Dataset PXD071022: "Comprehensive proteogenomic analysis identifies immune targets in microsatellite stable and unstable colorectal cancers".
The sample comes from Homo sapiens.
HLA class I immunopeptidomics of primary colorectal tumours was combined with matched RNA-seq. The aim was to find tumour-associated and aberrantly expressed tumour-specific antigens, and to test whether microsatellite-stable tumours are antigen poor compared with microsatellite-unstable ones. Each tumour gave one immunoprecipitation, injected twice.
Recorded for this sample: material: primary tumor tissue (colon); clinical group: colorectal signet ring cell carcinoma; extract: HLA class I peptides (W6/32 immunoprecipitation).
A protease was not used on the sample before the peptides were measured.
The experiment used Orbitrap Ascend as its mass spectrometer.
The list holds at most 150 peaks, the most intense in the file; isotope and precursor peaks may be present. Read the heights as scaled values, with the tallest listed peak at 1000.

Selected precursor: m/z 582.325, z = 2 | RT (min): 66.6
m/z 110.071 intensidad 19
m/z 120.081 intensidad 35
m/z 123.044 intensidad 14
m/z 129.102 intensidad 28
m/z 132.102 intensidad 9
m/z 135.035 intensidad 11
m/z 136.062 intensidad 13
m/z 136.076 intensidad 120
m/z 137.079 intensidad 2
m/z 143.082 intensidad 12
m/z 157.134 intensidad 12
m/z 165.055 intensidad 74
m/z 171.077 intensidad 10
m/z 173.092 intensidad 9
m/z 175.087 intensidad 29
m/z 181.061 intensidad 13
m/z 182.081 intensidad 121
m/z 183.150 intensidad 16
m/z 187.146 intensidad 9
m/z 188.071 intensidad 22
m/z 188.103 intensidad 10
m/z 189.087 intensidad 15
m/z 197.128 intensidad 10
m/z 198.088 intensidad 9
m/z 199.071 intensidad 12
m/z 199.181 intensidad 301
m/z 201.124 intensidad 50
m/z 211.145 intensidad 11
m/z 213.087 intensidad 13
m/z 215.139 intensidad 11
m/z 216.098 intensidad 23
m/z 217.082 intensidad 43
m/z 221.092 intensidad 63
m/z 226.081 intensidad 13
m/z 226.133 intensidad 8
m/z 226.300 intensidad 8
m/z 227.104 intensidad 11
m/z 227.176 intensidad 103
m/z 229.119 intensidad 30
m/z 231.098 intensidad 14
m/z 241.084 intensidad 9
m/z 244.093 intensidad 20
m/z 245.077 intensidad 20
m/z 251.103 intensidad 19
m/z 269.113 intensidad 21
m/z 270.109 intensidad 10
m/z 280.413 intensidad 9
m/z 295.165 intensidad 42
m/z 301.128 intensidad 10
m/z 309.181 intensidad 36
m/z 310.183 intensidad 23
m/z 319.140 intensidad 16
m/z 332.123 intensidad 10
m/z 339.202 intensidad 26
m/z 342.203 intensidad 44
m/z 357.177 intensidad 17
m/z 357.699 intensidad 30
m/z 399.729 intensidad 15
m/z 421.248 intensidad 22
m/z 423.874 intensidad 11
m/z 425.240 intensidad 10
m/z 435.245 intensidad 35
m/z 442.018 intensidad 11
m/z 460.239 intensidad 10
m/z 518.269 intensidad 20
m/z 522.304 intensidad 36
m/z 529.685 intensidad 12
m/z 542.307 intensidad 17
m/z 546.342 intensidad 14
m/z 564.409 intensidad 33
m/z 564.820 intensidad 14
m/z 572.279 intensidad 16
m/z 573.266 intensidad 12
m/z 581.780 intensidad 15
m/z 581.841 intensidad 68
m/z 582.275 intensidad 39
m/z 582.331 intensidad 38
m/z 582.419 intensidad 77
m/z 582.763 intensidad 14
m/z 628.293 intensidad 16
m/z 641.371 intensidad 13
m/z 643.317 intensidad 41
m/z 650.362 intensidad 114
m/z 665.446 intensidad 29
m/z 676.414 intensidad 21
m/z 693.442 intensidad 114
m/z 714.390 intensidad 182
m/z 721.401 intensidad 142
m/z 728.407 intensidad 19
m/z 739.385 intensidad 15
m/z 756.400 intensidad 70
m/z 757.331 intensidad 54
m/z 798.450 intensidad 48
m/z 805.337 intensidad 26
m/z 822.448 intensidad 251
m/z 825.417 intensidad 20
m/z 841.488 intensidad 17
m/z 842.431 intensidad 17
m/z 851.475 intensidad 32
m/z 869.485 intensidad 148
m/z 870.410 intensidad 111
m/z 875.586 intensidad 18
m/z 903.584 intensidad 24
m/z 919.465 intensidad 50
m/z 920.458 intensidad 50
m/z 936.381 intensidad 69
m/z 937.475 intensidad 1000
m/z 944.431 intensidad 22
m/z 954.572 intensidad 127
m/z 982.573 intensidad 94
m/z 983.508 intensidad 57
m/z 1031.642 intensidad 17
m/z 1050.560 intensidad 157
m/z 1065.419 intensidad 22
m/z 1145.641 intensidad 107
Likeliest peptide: LLDTAQRALY
Match confidence: confident
Calculated monoisotopic mass: 1162.6346 Da | Bonds covered: 9 of 9 | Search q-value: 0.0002
Peak identities:
- imm(Y), 136.076
- imm(Y) isotope, 137.079
- internal TA, 173.092
- y1, 182.081
- internal DT-CO, 189.087
- internal DT-H2O, 199.071
- a2, 199.181
- internal LD-CO, 201.124
- internal DT, 217.082
- b2, 227.176
- internal LD, 229.119
- y2, 295.165
- b3, 342.203
- b7^2+, 399.729
- b4-H2O, 425.240
- b8^2+, 435.245
- y8-H2O^2+, 460.239
- y4, 522.304
- y5, 650.362
- y6, 721.401
- b7, 798.450
- y7, 822.448
- a8, 841.488
- b8-H2O, 851.475
- b8, 869.485
- y8-H2O, 919.465
- y8, 937.475
- a9, 954.572
- b9, 982.573
- y9, 1050.560